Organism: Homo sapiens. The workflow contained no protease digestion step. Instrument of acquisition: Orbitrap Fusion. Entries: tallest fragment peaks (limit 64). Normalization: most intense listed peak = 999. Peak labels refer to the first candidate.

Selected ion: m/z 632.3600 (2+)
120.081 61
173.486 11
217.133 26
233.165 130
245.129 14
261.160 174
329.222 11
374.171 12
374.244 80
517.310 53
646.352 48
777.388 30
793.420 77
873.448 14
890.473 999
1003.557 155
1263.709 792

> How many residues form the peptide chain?
The peptide is 10 residues long.

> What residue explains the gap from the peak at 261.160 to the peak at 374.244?
The spacing of 113.084 matches leucine or isoleucine (L/I), whose residue mass is 113.084.

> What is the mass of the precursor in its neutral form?
The expression (m/z − 1.00728) × 2 evaluates to 1262.705 Da.

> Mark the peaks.
y4+ 517.31 | y5+ 646.35 | y6+ 793.42 | y7+ 890.47 | y8+ 1003.56 | b2+ 261.16 | b3+ 374.24 | y7-NH3+ 873.45 | a2+ 233.17 | parent+ 1263.71 | int. PF-CO 217.13 | int. PF 245.13 | int. PFE 374.17 | imm F 120.08

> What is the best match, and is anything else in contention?
FLIPFETRQL, 99%

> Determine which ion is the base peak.
The signal at m/z 890.473 is annotated y7+: the last 7 residues (PFETRQL), charge 1+.

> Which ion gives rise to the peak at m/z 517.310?
The ion at m/z 517.310 is y4+, corresponding to the last 4 residues (TRQL), charge 1+.

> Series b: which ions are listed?
b2 and b3.